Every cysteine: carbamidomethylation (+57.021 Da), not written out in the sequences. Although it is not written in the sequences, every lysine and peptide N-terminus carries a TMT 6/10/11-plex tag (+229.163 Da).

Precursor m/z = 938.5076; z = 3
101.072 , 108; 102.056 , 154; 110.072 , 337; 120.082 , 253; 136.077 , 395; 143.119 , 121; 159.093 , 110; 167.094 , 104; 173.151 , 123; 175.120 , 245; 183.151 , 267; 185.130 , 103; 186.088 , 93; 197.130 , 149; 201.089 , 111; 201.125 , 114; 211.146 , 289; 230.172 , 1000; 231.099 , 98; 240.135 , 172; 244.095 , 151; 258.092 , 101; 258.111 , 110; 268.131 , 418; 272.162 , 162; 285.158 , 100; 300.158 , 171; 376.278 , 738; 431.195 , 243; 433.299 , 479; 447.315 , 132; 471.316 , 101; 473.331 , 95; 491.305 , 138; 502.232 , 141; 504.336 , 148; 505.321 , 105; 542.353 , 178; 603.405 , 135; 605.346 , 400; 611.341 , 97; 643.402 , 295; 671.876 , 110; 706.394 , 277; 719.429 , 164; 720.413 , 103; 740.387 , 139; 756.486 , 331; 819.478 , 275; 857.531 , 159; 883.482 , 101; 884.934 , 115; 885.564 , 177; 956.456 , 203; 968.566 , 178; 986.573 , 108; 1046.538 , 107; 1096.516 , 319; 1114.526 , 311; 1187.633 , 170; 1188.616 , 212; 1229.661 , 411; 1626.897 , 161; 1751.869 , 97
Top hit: GIAATLTEQDIANVAAYYSQQK
P(correct): 99%
Modified residues: only the fixed ones; Monoisotopic mass: 2812.5013 Da; Precursor error: -0.1 ppm; Explained intensity: 38%; Cleavages seen: 11 of 21; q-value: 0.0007; Measured neutral mass: 2812.501 Da; Order taken from the database: G1-A3, Q9-D10, I11-V14, A15-Y18, S19-Q20
Peak identities: 376.278 = y1, 504.336 = y2, 719.429 = y4, 1187.633 = y8, 471.316 = b3, 542.353 = b4, 643.402 = b5, 756.486 = b6, 857.531 = b7, 986.573 = b8, 1229.661 = b10, 1626.897 = b14, 968.566 = b8-H2O, 285.158 = int ANV, 300.158 = int DIA, 101.072 = imm. Q, 102.056 = imm. E, 136.077 = imm. Y, 230.172 = cleaved tag

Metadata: The origin of the sample is Cupriavidus necator H16. Recorded for this sample: strain: H16; material: cells. Proteins were cut into peptides with trypsin. Note that the instrument was Q Exactive. These are deconvoluted peaks, so an ion of higher charge, the precursor included, can appear at its 1+ m/z.